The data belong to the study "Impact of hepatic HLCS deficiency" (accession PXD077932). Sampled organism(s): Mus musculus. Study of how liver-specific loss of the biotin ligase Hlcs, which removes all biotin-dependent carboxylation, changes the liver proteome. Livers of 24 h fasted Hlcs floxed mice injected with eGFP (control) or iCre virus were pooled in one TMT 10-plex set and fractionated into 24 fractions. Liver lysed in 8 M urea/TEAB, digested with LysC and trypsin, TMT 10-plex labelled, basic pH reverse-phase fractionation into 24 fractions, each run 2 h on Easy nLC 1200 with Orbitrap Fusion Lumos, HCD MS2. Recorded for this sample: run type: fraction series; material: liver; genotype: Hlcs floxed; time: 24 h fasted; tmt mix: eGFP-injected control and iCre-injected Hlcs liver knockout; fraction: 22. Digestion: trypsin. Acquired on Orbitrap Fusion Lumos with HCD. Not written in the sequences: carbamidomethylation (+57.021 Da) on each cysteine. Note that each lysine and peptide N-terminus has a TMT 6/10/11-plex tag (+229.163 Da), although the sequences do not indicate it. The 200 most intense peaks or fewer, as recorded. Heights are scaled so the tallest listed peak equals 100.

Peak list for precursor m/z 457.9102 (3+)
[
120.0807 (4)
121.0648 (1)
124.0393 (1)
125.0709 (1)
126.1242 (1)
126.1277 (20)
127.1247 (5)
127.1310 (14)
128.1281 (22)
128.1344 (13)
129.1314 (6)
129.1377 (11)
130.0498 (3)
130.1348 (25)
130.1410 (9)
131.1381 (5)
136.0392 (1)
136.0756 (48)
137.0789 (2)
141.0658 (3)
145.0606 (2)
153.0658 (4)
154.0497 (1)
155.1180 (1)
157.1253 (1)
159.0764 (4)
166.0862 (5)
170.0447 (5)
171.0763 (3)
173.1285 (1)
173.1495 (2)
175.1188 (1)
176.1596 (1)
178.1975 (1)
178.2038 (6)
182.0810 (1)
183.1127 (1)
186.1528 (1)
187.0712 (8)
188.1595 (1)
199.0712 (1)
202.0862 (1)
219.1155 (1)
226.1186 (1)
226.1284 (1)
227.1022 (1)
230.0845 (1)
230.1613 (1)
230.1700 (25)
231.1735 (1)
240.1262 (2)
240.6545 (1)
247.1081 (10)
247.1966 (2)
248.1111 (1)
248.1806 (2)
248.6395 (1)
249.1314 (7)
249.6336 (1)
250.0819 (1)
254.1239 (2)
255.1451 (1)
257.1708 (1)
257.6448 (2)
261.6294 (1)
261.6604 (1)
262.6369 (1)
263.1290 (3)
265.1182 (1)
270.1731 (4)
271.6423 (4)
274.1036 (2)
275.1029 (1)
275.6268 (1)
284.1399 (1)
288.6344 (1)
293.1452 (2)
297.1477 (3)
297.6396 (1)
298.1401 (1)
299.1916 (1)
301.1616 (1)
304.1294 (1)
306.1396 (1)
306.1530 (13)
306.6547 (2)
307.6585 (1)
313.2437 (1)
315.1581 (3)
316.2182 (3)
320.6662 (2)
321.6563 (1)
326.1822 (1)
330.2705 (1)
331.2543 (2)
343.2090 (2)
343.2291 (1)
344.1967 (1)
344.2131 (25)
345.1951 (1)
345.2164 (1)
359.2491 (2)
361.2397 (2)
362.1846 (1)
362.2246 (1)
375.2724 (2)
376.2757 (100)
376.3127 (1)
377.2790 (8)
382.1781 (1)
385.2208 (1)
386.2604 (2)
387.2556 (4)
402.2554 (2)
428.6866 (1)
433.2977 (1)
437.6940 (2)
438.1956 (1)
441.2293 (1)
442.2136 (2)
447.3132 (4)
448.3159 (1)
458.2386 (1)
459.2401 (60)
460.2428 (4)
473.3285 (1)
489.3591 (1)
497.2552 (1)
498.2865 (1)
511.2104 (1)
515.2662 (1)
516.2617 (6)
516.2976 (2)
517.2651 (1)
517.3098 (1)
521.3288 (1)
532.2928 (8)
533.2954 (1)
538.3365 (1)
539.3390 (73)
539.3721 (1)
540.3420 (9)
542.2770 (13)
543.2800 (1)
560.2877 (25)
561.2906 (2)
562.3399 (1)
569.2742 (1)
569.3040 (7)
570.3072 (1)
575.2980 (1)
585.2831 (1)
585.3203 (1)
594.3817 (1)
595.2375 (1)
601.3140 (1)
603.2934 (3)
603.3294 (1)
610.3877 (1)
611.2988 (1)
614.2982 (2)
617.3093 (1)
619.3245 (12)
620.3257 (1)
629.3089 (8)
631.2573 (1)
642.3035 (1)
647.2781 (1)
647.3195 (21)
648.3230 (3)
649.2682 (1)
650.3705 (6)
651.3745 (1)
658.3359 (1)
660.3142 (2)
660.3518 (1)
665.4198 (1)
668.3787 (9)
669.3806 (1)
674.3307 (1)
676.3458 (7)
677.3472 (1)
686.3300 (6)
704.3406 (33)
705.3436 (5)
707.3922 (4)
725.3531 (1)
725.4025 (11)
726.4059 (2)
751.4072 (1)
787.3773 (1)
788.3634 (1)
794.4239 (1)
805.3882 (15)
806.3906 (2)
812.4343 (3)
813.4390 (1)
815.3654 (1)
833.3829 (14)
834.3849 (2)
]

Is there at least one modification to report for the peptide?
No, none.

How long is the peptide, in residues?
The peptide is 8 residues long.

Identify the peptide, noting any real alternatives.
{"NDTSGEYK": "confident"}

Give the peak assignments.
reporter ion (126.1242); reporter ion (126.1277); reporter ion (127.1247); reporter ion (127.1310); reporter ion (128.1281); reporter ion (128.1344); reporter ion (129.1314); reporter ion (129.1377); reporter ion (130.1348); reporter ion (130.1410); reporter ion (131.1381); imm(Y) (136.0756); imm(Y) M+1 (137.0789); internal SG (145.0606); internal GE-28 (159.0764); internal GE (187.0712); whole tag (230.1700); whole tag M+1 (231.1735); y2-17^2 (261.6604); y2^2 (270.1731); internal SGE (274.1036); a1 (316.2182); y3-17^2 (326.1822); b1 (344.2131); b1 M+1 (345.2164); y1-17 (359.2491); y1 (376.2757); y1 M+1 (377.2790); b2-18 (441.2293); b2-17 (442.2136); y2-18 (521.3288); a3 (532.2928); a3 M+1 (533.2954); y2 (539.3390); y2 M+1 (540.3420); b3-18 (542.2770); b3-18 M+1 (543.2800); b3 (560.2877); b3 M+1 (561.2906); a4 (619.3245); a4 M+1 (620.3257); b4-18 (629.3089); b4 (647.3195); b4 M+1 (648.3230); y3-18 (650.3705); y3-18 M+1 (651.3745); y3 (668.3787); y3 M+1 (669.3806); a5 (676.3458); a5 M+1 (677.3472); b5-18 (686.3300); b5 (704.3406); b5 M+1 (705.3436); y4-18 (707.3922); y4 (725.4025); y4 M+1 (726.4059); y5-18 (794.4239); a6 (805.3882); a6 M+1 (806.3906); y5 (812.4343); y5 M+1 (813.4390); b6-18 (815.3654); b6 (833.3829); b6 M+1 (834.3849)

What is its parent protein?
Annexin A6 (Anxa6, P14824), residues 307 to 314; number of other genes with the same peptide: 1.

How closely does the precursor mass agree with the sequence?
That is an error of +0.3 ppm, since the calculated m/z is 457.9101.

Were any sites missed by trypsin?
No site was missed.